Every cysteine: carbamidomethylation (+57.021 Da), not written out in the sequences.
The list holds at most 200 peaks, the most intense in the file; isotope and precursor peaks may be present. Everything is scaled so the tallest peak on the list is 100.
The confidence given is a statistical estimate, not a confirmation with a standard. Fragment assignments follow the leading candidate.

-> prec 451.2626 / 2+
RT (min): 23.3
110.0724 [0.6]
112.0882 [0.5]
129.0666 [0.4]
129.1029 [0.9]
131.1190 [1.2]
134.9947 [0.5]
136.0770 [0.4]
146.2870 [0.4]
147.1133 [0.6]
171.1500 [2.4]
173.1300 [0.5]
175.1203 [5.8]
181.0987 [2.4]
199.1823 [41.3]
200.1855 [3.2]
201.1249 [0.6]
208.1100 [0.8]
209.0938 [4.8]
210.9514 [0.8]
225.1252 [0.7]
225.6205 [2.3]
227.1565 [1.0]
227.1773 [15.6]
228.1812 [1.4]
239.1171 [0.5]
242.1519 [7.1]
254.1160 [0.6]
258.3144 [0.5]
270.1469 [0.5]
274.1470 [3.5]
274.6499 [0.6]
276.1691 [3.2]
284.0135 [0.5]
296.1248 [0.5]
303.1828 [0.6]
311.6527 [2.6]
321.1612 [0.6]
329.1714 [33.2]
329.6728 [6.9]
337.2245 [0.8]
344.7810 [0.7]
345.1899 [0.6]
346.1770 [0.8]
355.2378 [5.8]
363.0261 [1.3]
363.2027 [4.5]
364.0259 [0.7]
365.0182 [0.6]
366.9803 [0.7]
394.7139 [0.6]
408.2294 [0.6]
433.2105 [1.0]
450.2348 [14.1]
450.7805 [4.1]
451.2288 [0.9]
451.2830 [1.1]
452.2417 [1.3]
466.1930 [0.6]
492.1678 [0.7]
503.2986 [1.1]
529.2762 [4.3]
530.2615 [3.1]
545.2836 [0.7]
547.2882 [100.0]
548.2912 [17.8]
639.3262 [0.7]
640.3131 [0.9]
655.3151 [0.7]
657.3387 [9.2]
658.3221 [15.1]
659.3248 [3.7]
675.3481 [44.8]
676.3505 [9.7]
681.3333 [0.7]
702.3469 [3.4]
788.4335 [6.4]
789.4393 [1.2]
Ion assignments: 175.1203 y1+, 276.1691 y2+, 363.2027 y3+, 225.6205 y4++, 547.2882 y5+, 274.1470 y5++, 675.3481 y6+, 788.4335 y7+, 227.1773 b2+, 355.2378 b3+, 345.1899 y3-H2O+, 346.1770 y3-NH3+, 433.2105 y4-NH3+, 529.2762 y5-H2O+, 530.2615 y5-NH3+, 657.3387 y6-H2O+, 658.3221 y6-NH3+, 329.1714 y6-H2O++, 337.2245 b3-H2O+, 199.1823 a2+, 242.1519 int. IQ, 112.0882 imm R-NH3, 200.1855 a2+ isotope, 228.1812 b2+ isotope, 274.6499 y5++ isotope, 329.6728 y6-H2O++ isotope, 548.2912 y5+ isotope, 659.3248 y6-NH3+ isotope, 676.3505 y6+ isotope, 789.4393 y7+ isotope
Candidate sequences:
- IIQPSSTR, probability 0.99
Modified residues: none
Error: +8.6 ppm
Intensity explained: 85%
Backbone bonds with an ion: 7 of 7
From protein: Propionyl-CoA carboxylase beta chain, mitochondrial (PCCB, P05166)
Neutral mass: 900.511 Da
Order not fixed by the main ion series: none

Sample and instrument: Source organism: Homo sapiens. Dissociation method: HCD.